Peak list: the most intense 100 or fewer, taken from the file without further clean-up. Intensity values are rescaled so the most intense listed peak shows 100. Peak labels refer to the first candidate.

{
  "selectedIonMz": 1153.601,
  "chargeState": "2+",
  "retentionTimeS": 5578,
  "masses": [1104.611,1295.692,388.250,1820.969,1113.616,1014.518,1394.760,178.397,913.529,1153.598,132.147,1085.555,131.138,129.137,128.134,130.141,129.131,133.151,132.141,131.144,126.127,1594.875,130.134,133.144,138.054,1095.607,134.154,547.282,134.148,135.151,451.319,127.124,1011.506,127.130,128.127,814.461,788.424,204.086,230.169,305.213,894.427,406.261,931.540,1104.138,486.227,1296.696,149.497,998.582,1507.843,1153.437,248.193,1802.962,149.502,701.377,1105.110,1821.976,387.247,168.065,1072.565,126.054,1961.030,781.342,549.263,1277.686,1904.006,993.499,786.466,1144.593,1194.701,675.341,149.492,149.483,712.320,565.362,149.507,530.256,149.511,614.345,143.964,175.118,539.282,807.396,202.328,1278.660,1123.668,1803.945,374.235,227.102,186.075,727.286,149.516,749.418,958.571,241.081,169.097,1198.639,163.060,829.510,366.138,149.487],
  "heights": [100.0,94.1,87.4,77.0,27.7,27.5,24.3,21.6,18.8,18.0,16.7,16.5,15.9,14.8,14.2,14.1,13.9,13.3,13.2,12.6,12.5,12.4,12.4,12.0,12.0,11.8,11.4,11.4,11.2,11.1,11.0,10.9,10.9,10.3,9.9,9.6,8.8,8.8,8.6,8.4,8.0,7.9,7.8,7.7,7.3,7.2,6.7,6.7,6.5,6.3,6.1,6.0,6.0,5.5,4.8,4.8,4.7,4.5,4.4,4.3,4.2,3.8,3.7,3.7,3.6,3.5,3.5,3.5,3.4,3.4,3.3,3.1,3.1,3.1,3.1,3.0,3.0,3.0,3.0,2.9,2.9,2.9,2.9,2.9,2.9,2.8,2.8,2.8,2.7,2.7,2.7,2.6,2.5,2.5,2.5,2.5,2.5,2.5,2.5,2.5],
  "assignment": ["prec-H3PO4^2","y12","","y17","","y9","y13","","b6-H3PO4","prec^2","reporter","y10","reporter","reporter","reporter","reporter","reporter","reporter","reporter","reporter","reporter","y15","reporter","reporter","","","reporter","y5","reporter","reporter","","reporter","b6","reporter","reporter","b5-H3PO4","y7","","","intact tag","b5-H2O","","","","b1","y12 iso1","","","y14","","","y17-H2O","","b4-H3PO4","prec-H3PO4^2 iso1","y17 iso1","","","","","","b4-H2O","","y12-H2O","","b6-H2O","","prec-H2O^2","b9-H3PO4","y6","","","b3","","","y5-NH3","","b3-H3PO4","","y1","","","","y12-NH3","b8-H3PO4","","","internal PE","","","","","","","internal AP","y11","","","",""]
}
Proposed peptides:
#1 (tmtpro)-T(ph)PESIVPIAPELQPSTSR	firm
Mods: a TMTpro tag on the N-terminus and phosphorylation on T1
Matched intensity: 70%
Cleavages seen: 12 of 17
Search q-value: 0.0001
Protein: Mediator of DNA damage checkpoint protein 1 (MDC1, Q14676)
Location: 1567-1584

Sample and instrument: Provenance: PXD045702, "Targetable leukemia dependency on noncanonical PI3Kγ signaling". The sample derives from Homo sapiens. Experimental condition: extract: phosphopeptide enrichment (Fe-NTA). Proteolysis was carried out with trypsin. Acquisition: HCD on Orbitrap Fusion Lumos.